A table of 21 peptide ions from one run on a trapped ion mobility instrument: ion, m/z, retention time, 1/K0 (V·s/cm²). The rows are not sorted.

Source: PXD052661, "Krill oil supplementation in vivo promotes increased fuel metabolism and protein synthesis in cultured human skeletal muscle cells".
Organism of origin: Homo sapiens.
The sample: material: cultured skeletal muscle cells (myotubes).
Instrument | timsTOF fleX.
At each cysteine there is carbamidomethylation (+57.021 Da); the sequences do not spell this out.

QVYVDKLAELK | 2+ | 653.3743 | 23.3 min | 0.902
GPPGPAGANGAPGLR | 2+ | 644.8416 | 15.2 min | 0.873
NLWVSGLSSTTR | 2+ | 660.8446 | 29.0 min | 0.883
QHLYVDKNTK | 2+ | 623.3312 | 2.6 min | 0.861
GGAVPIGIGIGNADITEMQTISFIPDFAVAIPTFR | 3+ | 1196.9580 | 65.2 min | 1.035
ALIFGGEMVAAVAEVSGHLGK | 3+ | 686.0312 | 54.3 min | 0.902
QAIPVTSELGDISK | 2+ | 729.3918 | 30.0 min | 0.916
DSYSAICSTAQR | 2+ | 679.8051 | 14.9 min | 0.860
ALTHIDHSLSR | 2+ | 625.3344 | 9.9 min | 0.877
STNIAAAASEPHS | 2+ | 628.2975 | 12.6 min | 0.890
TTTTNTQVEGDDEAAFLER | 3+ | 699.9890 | 25.4 min | 0.862
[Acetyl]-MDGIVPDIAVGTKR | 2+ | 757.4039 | 40.1 min | 0.949
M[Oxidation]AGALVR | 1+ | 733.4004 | 12.0 min | 1.118
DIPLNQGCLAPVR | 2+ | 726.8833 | 29.8 min | 0.908
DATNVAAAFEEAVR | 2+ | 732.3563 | 39.2 min | 0.906
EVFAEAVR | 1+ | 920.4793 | 17.1 min | 1.264
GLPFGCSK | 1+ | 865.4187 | 18.2 min | 1.235
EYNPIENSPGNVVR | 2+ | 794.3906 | 23.2 min | 0.925
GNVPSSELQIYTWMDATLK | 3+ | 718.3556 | 51.7 min | 0.866
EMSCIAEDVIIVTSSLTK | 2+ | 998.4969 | 58.7 min | 1.069
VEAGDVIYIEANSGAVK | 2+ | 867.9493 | 30.2 min | 1.078